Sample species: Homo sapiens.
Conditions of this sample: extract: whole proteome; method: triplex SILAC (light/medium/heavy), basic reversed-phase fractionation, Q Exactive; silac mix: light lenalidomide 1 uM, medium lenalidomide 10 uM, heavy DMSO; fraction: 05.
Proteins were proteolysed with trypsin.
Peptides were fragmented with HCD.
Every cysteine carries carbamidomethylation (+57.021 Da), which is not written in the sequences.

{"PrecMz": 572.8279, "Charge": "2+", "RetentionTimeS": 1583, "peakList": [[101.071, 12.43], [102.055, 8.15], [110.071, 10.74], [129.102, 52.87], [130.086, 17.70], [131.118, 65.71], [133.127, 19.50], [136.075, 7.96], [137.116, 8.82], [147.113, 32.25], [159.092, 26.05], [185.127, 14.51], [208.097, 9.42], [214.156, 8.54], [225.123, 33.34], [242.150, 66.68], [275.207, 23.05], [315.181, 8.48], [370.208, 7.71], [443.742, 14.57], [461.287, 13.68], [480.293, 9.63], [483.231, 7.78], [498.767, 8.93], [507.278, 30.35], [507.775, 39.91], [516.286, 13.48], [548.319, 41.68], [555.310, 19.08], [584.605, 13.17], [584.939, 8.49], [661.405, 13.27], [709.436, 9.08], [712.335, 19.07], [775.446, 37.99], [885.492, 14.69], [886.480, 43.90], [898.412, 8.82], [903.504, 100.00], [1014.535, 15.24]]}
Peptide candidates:
- LQQNISWKK 99%
Modifications: none | Calculated mass: 1143.6400 Da | Matched intensity: 73% | Bond coverage: 8 of 8 | Source protein: HEAT repeat-containing protein 1 (HEATR1, Q9H583) | Protein's organism: Homo sapiens | Precursor neutral mass: 1143.641 Da
Fragment annotation: imm Q (101.071), y(1)-18 (129.102), y(1)-17 (130.086), y(1) (147.113), imm W (159.092), a(2) (214.156), b(2)-17 (225.123), b(2) (242.150), y(2) (275.207), WK internal (315.181), b(3) (370.208), y(7)-17^2 (443.742), y(3) (461.287), y(8)-18^2 (507.278), y(8)-17^2 (507.775), y(8)^2 (516.286), y(4) (548.319), y(5) (661.405), y(6) (775.446), y(7)-18 (885.492), y(7)-17 (886.480), y(7) (903.504), y(8)-17 (1014.535)